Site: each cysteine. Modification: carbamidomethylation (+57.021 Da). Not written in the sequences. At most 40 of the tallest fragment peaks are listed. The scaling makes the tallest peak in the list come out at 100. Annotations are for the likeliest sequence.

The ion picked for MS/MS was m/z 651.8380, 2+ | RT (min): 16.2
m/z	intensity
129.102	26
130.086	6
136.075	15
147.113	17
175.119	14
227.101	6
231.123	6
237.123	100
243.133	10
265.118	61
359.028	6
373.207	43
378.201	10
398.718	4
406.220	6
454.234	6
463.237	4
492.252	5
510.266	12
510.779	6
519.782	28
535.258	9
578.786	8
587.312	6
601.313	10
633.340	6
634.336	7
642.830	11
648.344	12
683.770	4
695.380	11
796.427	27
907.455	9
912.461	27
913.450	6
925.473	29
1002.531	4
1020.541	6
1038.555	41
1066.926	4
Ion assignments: 129.102 is y1-H2O, 130.086 is y1-NH3, 136.075 is imm(Y), 147.113 is y1, 227.101 is int(PE), 237.123 is a2, 243.133 is int(LE), 265.118 is b2, 373.207 is y3, 378.201 is b3, 398.718 is y7++, 454.234 is y8-H2O++, 463.237 is y8++, 492.252 is y4-H2O, 510.266 is y4, 510.779 is y9-H2O++, 519.782 is y9++, 578.786 is b10++, 601.313 is y10++, 642.830 is parent-H2O++, 695.380 is y6, 796.427 is y7, 907.455 is y8-H2O, 912.461 is b8-H2O, 925.473 is y8, 1020.541 is y9-H2O, 1038.555 is y9
Candidate: TYLETGKHPEK - almost certain, 99%
PTMs: none
Precursor error: -0.1 ppm
Explained intensity: 86%
Bonds covered: 8 of 10
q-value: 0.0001
Measured neutral mass: 1301.661 Da

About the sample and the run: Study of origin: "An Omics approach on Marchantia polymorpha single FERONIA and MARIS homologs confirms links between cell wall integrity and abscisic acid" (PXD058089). This sample is of Marchantia polymorpha origin. Experimental condition: run type: fraction series; material: thallus with rhizoids; pooled conditions: Tak-1, Tak-2, Mpfer-1, Mpmri-1; extract: strong cation exchange fractionation; fraction: SCX fraction 8. The peptides result from digestion with trypsin. Setup: Q Exactive Plus, HCD.